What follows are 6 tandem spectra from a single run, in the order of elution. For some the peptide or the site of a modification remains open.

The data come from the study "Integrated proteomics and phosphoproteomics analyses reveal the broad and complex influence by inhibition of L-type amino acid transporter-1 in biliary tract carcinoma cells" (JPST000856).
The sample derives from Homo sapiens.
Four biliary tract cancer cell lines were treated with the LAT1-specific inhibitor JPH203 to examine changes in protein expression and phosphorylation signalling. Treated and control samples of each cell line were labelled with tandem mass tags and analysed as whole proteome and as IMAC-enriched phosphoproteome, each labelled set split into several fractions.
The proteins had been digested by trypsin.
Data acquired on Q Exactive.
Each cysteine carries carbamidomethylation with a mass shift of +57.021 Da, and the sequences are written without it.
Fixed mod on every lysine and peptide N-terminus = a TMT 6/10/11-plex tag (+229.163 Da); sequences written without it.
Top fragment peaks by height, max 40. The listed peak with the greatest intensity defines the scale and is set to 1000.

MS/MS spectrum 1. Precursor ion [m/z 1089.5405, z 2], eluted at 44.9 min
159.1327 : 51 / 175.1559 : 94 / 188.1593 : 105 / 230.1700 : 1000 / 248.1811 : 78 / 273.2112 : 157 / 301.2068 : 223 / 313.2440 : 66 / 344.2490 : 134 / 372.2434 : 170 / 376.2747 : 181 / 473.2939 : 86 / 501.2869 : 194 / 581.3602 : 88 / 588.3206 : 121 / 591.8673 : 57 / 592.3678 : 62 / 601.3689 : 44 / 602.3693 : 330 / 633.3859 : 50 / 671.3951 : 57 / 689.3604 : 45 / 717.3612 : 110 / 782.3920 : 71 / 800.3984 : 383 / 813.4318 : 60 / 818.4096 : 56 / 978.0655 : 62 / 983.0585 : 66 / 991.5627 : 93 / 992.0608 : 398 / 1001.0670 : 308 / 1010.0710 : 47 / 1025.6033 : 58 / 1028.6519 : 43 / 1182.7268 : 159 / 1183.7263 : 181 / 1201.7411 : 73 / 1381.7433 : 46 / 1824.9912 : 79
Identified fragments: 376.2747 [y1 +K], 602.3693 [y3 +PE], 301.2068 [b1 +A], 372.2434 [b2 +A], 501.2869 [b3 +E], 588.3206 [b4 +S], 717.3612 [b5 +E], 671.3951 [y4-H3PO4], 1028.6519 [y5-H3PO4], 1182.7268 [y7-H3PO4], 591.8673 [y7-H3PO4++], 800.3984 [b6-H3PO4], 273.2112 [a1], 344.2490 [a2], 473.2939 [a3], 230.1700 [cleaved tag], 592.3678 [y7-H3PO4++ isotope], 1183.7263 [y7-H3PO4 isotope]
Candidate sequences:
1. AAESET[+79.9663]PGKS[+79.9663]PEK, 0.99
Modified residues: phosphorylation on T6 and phosphorylation on S10
Calculated monoisotopic mass: 2177.0627 Da
Bonds covered: 7 of 12
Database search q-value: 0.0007
Source protein: Ribosomal L1 domain-containing protein 1 (RSL1D1, O76021)
Position in protein: 418-430
Protein's organism: Homo sapiens

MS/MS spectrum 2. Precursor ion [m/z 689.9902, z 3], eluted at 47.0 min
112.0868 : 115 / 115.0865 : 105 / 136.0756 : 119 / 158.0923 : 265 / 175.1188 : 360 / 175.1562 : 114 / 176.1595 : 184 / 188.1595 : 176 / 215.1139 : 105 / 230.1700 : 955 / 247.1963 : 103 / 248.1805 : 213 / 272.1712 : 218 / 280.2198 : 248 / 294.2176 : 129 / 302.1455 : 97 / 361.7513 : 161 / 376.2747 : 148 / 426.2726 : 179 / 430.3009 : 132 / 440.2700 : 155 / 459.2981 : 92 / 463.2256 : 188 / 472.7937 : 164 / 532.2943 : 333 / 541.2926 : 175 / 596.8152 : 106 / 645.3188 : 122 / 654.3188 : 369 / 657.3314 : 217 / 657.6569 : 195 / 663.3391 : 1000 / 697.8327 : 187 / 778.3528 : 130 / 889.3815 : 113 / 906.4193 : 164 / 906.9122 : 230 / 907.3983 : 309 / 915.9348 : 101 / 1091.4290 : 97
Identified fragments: 175.1188 [y1 +R], 463.2256 [y5], 663.3391 [y7 +SL], 294.2176 [b1++ +K], 440.2700 [b3++ +YE], 158.0923 [y1-NH3], 215.1139 [y2-NH3], 302.1455 [y3-NH3], 532.2943 [b5-H3PO4++], 596.8152 [b6-H3PO4++], 657.3314 [parent-H3PO4+++], 112.0868 [imm R-NH3], 136.0756 [imm Y], 230.1700 [cleaved tag]
Candidate sequences:
1. KYES[+79.9663]DEDSLGSSGR, 0.99
Modified residues: phosphorylation on S4
Calculated monoisotopic mass: 2066.9563 Da
Bonds covered: 5 of 13
Source protein: Eukaryotic elongation factor 2 kinase (EEF2K, O00418)
Position in protein: 467-480
Protein's organism: Homo sapiens

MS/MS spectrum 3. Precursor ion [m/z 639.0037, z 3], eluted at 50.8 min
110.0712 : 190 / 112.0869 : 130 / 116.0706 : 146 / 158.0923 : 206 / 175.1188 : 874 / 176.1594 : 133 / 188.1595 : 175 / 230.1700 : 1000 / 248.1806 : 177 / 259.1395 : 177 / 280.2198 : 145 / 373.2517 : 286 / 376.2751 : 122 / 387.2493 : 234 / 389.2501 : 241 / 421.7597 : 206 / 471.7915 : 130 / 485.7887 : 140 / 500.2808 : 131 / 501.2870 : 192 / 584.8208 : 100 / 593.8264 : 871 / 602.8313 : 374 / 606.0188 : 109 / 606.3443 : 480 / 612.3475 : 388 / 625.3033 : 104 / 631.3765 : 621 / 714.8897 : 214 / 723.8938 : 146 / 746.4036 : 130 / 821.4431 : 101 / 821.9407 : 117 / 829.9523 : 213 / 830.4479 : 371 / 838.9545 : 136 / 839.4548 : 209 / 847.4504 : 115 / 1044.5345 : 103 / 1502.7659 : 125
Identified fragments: 175.1188 [y1 +R], 389.2501 [y3 +IT], 631.3765 [y5 +IE], 746.4036 [y6 +D], 847.4504 [y7 +T], 387.2493 [b3++ +KGE], 158.0923 [y1-NH3], 259.1395 [y2-NH3], 500.2808 [y4-H2O], 1044.5345 [y9-H3PO4], 421.7597 [b4-H3PO4++], 485.7887 [b5-H3PO4++], 593.8264 [b7-H3PO4++], 714.8897 [b9-H3PO4++], 606.3443 [parent-H3PO4+++], 112.0869 [imm R-NH3], 230.1700 [cleaved tag]
Candidate sequences:
1. KGES[+79.9663]QTDIEITR, 0.99
Modified residues: phosphorylation on S4
Calculated monoisotopic mass: 1913.9865 Da
Bonds covered: 6 of 11
Source protein: T-complex protein 1 subunit gamma (CCT3, P49368)
Position in protein: 249-260
Protein's organism: Homo sapiens

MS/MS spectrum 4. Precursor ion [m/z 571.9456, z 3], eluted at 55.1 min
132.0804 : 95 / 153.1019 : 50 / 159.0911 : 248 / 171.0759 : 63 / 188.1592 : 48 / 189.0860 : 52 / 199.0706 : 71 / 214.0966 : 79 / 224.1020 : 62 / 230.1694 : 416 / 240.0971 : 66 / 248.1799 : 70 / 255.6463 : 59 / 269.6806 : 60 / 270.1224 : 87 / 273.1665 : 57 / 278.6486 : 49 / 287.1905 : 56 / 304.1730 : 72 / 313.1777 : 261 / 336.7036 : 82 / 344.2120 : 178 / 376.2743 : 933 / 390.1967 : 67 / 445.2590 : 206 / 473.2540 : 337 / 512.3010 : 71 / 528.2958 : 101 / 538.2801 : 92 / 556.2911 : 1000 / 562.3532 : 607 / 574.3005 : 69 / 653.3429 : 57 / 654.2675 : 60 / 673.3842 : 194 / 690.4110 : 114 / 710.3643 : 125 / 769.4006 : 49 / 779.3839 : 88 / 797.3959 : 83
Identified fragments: 376.2743 [y1 +K], 562.3532 [y2 +W], 690.4110 [y3 +Q], 287.1905 [b1 +G], 344.2120 [b2 +G], 473.2540 [b3 +E], 654.2675 [b4 +T[+79.9663]], 273.1665 [y2-NH3++], 673.3842 [y3-NH3], 556.2911 [b4-H3PO4], 653.3429 [b5-H3PO4], 710.3643 [b6-H3PO4], 797.3959 [b7-H3PO4], 445.2590 [a3], 159.0911 [imm W], 230.1694 [cleaved tag]
Candidate sequences:
1. GGET[+79.9663]PGSEQWK, 0.99
Modified residues: phosphorylation on T4
Calculated monoisotopic mass: 1712.8177 Da
Bonds covered: 7 of 10
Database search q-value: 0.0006
Source protein: C-Jun-amino-terminal kinase-interacting protein 4 (SPAG9, O60271)
Position in protein: 223-233
Protein's organism: Homo sapiens

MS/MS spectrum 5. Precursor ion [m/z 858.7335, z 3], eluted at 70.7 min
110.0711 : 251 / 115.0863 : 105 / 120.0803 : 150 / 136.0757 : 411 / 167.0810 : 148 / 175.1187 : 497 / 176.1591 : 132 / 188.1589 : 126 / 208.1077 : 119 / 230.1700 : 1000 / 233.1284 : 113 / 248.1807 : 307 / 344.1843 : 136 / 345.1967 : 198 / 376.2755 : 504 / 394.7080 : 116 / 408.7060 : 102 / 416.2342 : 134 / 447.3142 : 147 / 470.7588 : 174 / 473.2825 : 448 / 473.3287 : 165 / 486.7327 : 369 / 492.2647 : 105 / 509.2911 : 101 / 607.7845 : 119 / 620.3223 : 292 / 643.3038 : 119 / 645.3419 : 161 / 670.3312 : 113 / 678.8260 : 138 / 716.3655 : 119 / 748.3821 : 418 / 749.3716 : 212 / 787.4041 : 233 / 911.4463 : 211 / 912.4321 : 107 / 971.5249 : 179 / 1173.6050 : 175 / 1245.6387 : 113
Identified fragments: 175.1187 [y1 +R], 473.2825 [y4 +VAQ], 716.3655 [y6 +QD], 787.4041 [y7 +A], 971.5249 [y9 +LA], 1173.6050 [y11 +AM], 416.2342 [b2 +AD], 344.1843 [b4++ +RD], 408.7060 [b5++ +E], 670.3312 [b4-NH3], 486.7327 [b7-H3PO4++], 136.0757 [imm Y], 230.1700 [cleaved tag]
Candidate sequences:
1. ADRDESS[+79.9663]PYAAMLAAQDVAQR, 0.80
2. ADRDES[+79.9663]SPYAAMLAAQDVAQR, 0.15
The site of the modification is ambiguous.
Source protein: Small ribosomal subunit protein uS11 (RPS14, P62263)
Position in protein: 64-84
Protein's organism: Homo sapiens

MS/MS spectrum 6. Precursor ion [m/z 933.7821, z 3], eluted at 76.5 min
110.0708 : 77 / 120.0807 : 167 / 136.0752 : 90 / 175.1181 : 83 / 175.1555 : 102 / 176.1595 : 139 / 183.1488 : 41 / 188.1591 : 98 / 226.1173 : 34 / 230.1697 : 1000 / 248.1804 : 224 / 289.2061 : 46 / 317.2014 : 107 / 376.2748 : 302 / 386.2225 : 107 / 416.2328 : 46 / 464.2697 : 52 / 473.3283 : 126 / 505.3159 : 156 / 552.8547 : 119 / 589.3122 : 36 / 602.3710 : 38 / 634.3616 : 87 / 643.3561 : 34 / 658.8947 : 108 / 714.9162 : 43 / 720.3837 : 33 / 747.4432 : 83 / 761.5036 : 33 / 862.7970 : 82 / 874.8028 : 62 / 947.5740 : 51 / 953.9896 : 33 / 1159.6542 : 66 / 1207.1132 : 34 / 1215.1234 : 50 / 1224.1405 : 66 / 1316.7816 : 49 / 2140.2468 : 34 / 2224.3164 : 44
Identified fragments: 376.2748 [y1 +K], 505.3159 [y2 +E], 634.3616 [y3 +E], 747.4432 [y4 +L], 552.8547 [y5++ +K], 1316.7816 [y7 +PD], 658.8947 [y7++], 317.2014 [b1 +S], 386.2225 [b2-H3PO4], 289.2061 [a1], 120.0807 [imm F], 230.1697 [cleaved tag]
Candidate sequences:
1. SS[+79.9663]QGS[+79.9663]EFLEEPDKLEEK, 0.98
Modified residues: phosphorylation on S2 and phosphorylation on S5
Calculated monoisotopic mass: 2798.3273 Da
Bonds covered: 7 of 16
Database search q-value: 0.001
Source protein: ORC ubiquitin ligase 1 (OBI1, Q5W0B1)
Position in protein: 570-586
Protein's organism: Homo sapiens